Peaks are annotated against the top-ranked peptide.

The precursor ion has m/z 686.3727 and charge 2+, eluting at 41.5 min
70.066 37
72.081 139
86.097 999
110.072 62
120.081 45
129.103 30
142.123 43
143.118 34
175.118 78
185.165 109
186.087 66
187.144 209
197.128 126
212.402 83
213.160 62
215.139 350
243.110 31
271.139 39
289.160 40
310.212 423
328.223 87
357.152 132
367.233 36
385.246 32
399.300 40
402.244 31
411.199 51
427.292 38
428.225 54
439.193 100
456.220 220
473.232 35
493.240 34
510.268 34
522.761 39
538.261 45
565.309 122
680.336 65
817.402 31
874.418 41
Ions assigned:
175.118	y1 +R
289.160	y2 +N
402.244	y3 +L
565.309	y4 +Y
680.336	y5 +D
817.402	y6 +H
874.418	y7 +G
473.232	y8^2 +A
522.761	y9^2 +V
215.139	b2 +LT
328.223	b3 +I
427.292	b4 +V
197.128	b2-H2O
310.212	b3-H2O
187.144	a2
185.165	internal IV-CO
213.160	internal IV
385.246	internal TIVA
72.081	immonium V
86.097	immonium L/I
110.072	immonium H
Proposed peptide: LTIVAGHDYLNR (99%)
Chemical formula: C61H98N18O18
Monoisotopic mass: 1370.7306 Da
Protein: HPr kinase/phosphorylase (hprK, A0A3F3H8E9)
Protein positions: 17-28
Residues the ladder does not order: L1-T2

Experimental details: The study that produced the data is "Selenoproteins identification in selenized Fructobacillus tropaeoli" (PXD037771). The specimen is from Fructobacillus tropaeoli. The digest was prepared with trypsin. Data were collected with HCD fragmentation on Q Exactive HF.